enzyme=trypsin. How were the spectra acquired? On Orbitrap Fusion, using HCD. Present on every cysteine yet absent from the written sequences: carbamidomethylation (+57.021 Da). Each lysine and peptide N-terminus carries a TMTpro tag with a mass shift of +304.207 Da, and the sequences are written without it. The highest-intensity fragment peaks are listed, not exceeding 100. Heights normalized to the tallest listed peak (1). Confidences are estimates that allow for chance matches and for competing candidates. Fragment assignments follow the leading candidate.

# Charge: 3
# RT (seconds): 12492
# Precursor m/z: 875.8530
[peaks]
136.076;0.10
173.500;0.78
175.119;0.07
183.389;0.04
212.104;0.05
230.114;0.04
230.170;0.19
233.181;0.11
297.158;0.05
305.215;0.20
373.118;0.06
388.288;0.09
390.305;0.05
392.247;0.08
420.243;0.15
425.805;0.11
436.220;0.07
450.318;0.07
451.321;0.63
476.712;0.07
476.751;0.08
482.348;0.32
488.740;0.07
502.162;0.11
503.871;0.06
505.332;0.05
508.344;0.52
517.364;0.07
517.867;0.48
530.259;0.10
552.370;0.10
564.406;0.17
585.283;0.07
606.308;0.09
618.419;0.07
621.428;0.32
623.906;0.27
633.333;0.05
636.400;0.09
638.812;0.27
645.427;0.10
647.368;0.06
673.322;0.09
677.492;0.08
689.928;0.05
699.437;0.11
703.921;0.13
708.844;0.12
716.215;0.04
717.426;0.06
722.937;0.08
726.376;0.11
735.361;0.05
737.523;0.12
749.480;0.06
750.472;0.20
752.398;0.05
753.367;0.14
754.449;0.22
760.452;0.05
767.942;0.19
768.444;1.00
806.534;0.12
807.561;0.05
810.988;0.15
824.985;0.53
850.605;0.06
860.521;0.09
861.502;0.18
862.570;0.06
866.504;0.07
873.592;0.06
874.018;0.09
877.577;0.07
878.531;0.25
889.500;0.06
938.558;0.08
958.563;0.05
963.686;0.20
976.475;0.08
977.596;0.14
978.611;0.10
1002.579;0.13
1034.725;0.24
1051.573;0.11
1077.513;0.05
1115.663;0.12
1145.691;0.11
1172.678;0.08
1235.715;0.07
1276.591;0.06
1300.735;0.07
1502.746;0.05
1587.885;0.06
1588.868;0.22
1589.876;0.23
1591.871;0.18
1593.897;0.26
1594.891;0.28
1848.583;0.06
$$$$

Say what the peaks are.
451.321 [y1] | 508.344 [y2] | 621.428 [y3] | 750.472 [y4] | 878.531 [y5] | 977.596 [y6] | 737.523 [b1] | 850.605 [b2] | 425.805 [b2++] | 963.686 [b3] | 482.348 [b3++] | 1034.725 [b4] | 517.867 [b4++] | 623.906 [b6++] | 703.921 [b7++] | 768.444 [b8++] | 824.985 [b9++] | 938.558 [b11++] | 860.521 [y5-H2O] | 861.502 [y5-NH3] | 373.118 [int(PDC)] | 502.162 [int(PDCE)] | 305.215 [cleaved tag]

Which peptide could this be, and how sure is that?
{"KLLAPDCEIVQELGK": "confident, 99%"}